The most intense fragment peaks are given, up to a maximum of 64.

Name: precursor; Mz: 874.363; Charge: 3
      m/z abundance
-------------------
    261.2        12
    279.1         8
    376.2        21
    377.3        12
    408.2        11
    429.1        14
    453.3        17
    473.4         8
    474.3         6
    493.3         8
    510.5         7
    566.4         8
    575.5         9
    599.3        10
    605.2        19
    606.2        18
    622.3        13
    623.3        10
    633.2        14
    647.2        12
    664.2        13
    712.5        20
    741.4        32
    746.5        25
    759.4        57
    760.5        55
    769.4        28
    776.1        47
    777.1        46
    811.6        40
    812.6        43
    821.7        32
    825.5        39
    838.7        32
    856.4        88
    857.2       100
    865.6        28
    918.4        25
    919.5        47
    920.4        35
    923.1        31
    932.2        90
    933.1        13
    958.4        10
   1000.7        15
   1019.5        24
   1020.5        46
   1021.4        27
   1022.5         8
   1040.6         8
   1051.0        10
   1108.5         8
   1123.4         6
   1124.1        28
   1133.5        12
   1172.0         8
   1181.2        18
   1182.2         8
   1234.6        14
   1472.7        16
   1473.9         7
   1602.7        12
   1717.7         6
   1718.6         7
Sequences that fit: {"YDEITHPPSTTDDEN(+0.98)GDKNDN(+0.98)GGK": "fair", "YDEITHPPSTTDDENGDKN(+0.98)DN(+0.98)GGK": "speculative"}
The doubt is over which residue is modified.
Protein: SWI/SNF complex subunit SWI3 (SWI3, P32591); Protein positions: 464-487; Taxon: Saccharomyces cerevisiae
Peaks accounted for, taking the likeliest candidate: 261.2 y3, 279.1 b2, 376.2 y4, 408.2 b3, 429.1 b7++, 453.3 y9++, 473.4 y5-H2O, 493.3 a4, 575.5 y11++, 605.2 y6, 622.3 b5, 633.2 y12++, 759.4 b6, 856.4 b7, 923.1 y18-H2O++, 932.2 y18++, 1000.7 y19++, 1020.5 y10, 1021.4 y10 iso1, 1040.6 b9, 1051.0 y20++, 1172.0 y22++ or b21-H2O++, 1181.2 b21++, 1472.7 b13, 1473.9 b13 iso1

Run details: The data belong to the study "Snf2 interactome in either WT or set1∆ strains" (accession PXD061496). The biological source of the sample is Saccharomyces cerevisiae. The study asks whether the histone H3K4 methyltransferase complex SET1C/COMPASS interacts with and methylates the SWI/SNF remodeler subunit Snf2 in vivo. GFP-tagged Snf2 was affinity-purified with GFP nanobodies from wild-type and set1 deletion yeast strains (three biological replicates each, plus untagged controls), and co-purifying proteins and modifications were identified by LC-MS/MS. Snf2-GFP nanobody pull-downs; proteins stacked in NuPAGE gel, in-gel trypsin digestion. Recorded for this sample: material: Snf2-GFP affinity purification; extract: GFP nanobody pull-down, in-gel trypsin digest. The proteins were cleaved with trypsin. MS used: Orbitrap Fusion. Fragment tolerance: 0.5 m/z.